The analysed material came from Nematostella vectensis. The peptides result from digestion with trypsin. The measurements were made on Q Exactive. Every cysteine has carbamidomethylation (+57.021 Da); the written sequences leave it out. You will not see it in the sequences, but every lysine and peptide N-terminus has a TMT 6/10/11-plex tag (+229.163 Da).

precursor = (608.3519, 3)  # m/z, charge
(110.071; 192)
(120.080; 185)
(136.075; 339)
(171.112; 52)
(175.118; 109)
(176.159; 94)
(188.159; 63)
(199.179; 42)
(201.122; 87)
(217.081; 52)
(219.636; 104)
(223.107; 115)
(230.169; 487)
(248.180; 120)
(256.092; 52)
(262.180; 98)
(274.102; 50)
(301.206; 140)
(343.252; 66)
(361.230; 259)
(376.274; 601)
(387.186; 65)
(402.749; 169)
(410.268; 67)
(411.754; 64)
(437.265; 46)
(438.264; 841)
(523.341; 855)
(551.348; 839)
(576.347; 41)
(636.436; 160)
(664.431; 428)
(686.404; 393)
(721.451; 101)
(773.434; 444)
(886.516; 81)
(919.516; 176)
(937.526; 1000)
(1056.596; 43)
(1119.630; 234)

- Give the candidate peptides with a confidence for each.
  AHLLGTDLSYFK
Match probability: 0.99

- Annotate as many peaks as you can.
  - imm(H), 110.071
- imm(F), 120.080
- imm(Y), 136.075
- int LG, 171.112
- int LS, 201.122
- int TD, 217.081
- b2++, 219.636
- intact tag, 230.169
- int GTD-H2O, 256.092
- int GTD, 274.102
- b1+, 301.206
- b5++, 361.230
- y1+, 376.274
- int LGTD, 387.186
- b6-H2O++, 402.749
- a2+, 410.268
- b6++, 411.754
- b2+, 438.264
- y2+, 523.341
- b3+, 551.348
- a4+, 636.436
- b4+, 664.431
- y3+, 686.404
- b5+, 721.451
- y4+, 773.434
- y5+, 886.516
- b7-H2O+, 919.516
- b7+, 937.526
- b9-H2O+, 1119.630

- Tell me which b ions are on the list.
  b1, b2, b3, b4, b5, b6 and b7.

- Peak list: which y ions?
  y1, y2, y3, y4 and y5.